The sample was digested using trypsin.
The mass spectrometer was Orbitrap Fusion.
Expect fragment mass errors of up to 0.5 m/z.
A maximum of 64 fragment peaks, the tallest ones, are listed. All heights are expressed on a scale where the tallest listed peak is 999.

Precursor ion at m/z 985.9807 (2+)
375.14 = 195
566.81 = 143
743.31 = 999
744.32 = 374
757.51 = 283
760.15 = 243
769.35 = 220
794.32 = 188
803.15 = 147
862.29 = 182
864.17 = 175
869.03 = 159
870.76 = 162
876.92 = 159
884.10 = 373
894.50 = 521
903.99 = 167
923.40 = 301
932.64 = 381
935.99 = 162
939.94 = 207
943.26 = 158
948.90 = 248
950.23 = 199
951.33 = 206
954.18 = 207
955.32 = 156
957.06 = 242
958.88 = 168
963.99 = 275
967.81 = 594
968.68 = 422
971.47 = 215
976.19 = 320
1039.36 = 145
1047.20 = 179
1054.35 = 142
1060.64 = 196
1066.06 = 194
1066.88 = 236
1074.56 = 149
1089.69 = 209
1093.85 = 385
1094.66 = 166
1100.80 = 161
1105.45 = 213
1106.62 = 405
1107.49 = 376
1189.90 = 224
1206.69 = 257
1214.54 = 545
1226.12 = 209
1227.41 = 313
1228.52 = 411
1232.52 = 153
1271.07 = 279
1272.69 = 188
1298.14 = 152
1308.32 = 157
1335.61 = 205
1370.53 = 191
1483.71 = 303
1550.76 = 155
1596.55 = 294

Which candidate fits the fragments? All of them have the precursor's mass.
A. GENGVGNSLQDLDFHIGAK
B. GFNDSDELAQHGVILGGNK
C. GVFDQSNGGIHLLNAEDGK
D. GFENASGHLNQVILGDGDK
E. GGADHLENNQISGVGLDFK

B
Matched ions (b and y): 3 for A, 15 for B, 3 for C, 4 for D and 3 for E.

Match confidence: firm, 99%
What each peak is: 1214.54: b11 | 894.50: y9 | 1093.85: y11 | 884.10: y17(2+) | 1483.71: b14 | 757.51: y8 | 1206.69: y12 | 769.35: y15(2+) | 1335.61: y13 | 375.14: y4 | 1370.53: b13 | 1094.66: y11 iso1